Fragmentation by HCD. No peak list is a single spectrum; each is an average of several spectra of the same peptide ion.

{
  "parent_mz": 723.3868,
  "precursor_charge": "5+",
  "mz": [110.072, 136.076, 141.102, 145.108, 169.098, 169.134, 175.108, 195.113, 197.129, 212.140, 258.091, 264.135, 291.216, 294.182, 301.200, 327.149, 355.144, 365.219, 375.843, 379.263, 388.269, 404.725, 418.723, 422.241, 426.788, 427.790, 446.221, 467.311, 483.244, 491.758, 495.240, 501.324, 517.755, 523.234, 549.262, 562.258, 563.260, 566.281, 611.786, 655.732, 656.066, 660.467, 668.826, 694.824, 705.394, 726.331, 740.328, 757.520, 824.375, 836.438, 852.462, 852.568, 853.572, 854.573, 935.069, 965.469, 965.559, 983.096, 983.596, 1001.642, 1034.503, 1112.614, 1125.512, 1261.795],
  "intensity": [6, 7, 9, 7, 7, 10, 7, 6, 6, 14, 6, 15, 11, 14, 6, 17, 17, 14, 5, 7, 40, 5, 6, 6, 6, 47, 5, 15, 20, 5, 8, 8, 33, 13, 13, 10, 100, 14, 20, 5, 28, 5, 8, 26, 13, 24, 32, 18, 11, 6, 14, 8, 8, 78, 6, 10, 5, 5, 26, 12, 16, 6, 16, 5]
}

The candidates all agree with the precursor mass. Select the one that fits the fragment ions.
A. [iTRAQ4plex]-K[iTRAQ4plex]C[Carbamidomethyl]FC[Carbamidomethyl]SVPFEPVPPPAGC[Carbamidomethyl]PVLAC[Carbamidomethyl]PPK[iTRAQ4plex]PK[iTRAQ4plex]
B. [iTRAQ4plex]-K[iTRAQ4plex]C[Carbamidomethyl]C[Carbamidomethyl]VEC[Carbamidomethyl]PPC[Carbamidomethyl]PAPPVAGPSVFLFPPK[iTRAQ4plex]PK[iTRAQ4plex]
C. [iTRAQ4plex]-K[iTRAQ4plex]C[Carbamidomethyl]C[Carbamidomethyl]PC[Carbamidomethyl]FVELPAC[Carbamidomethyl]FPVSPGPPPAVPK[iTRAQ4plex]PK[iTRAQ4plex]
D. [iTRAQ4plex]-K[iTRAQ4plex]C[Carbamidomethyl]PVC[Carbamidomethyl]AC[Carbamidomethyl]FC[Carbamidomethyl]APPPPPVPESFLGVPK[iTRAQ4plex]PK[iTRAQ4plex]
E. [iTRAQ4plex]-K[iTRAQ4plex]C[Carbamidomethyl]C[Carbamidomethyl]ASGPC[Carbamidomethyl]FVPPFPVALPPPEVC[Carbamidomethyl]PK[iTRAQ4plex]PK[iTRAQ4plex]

[iTRAQ4plex]-K[iTRAQ4plex]C[Carbamidomethyl]C[Carbamidomethyl]VEC[Carbamidomethyl]PPC[Carbamidomethyl]PAPPVAGPSVFLFPPK[iTRAQ4plex]PK[iTRAQ4plex], candidate B.

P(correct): 0.99
Fragment assignments: y1 291.216 | y2 388.269 | y3 660.467 | y4 757.520 | y4++ 379.263 | y5 854.573 | y5++ 427.790 | y6 1001.642 | y6++ 501.324 | y8 1261.795 | y15++ 935.069 | y16++ 983.596 | y16+++ 656.066 | b4 836.438 | b4++ 418.723 | b5++ 483.244 | b6 1125.512 | b6++ 563.260 | b7++ 611.786 | b9++ 740.328 | b11++ 824.375 | int. PA-CO 141.102 | int. PA 169.098 | int. PV-CO 169.134 | int. PP 195.113 | int. PV 197.129 | int. C[Carbamidomethyl]P 258.091 | int. PPV 294.182 | int. C[Carbamidomethyl]PP 355.144 | int. APPV 365.219 | int. PPVAG 422.241 | int. PPK[iTRAQ4plex] 467.311 | int. PPC[Carbamidomethyl]PA 523.234 | intact tag 145.108